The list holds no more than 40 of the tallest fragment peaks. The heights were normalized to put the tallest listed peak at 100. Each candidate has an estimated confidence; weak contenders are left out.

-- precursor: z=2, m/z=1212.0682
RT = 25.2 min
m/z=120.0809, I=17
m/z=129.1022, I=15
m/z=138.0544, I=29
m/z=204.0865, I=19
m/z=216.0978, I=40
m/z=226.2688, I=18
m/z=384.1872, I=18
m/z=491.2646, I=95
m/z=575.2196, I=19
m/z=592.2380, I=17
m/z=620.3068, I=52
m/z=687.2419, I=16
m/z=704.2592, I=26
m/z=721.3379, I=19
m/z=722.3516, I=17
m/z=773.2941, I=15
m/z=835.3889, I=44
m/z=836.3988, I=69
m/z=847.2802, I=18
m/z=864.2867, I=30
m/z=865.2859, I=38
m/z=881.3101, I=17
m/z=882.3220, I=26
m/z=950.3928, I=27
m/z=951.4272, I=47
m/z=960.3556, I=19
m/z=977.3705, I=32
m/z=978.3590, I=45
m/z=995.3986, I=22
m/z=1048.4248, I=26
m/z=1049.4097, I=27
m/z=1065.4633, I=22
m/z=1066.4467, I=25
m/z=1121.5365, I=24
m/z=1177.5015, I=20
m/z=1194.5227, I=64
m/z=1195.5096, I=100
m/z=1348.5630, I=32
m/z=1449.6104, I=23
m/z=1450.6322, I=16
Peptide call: SQVSLSVSSVTPEDTATYYC[Carbamidomethyl]TK, 0.60
Precursor neutral mass: 2422.122 Da
Fragment ions: y1-H2O (129.1022), b2 (216.0978), b4-H2O (384.1872), y11 (1348.5630), y12 (1449.6104)

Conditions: Proteolytic enzyme: trypsin. The measurements were made on Orbitrap Exploris 480.